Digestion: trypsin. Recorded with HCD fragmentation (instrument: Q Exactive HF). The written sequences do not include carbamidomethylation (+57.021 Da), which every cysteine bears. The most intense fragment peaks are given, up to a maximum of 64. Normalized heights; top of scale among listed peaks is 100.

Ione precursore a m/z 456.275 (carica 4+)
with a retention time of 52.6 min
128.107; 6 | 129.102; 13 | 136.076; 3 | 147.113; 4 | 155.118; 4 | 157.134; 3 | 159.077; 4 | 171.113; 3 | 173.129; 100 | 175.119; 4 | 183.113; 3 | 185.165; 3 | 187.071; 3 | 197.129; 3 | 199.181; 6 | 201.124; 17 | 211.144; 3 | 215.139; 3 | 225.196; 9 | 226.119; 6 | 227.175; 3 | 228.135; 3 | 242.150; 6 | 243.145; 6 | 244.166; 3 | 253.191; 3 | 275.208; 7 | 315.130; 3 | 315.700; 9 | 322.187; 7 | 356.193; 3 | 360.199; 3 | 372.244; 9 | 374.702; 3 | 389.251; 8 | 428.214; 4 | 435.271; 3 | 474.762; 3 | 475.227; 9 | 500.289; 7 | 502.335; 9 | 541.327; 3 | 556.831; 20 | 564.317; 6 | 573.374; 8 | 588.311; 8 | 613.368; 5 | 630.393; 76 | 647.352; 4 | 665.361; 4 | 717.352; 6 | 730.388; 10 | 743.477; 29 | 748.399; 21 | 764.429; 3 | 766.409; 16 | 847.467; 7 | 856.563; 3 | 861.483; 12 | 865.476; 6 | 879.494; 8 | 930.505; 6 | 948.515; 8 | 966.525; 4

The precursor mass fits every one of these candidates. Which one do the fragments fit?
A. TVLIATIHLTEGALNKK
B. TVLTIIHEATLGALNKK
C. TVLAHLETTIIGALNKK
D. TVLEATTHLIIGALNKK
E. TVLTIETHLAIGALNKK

C. Per candidate, the matched b and y ions number 9 for A, 11 for B, 15 for C, 13 for D and 11 for E.

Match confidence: 99%
Peak annotations: 147.11 y1, 275.21 y2, 389.25 y3, 502.34 y4, 573.37 y5, 630.39 y6, 315.70 y6++, 743.48 y7, 372.24 y7++, 856.56 y8, 541.33 y15+++, 201.12 b2, 764.43 b7, 865.48 b8, 966.53 b9, 129.10 y1-H2O, 613.37 y6-NH3, 183.11 b2-H2O, 847.47 b8-H2O, 948.52 b9-H2O, 474.76 b9-H2O++, 173.13 a2, 171.11 int(IG), 197.13 int(TI-H2O), 199.18 int(II-CO), 215.14 int(TI), 227.18 int(II), 228.14 int(LN), 242.15 int(IGA), 243.15 int(NK), 322.19 int(LAH), 356.19 int(GALN), 435.27 int(LAHL)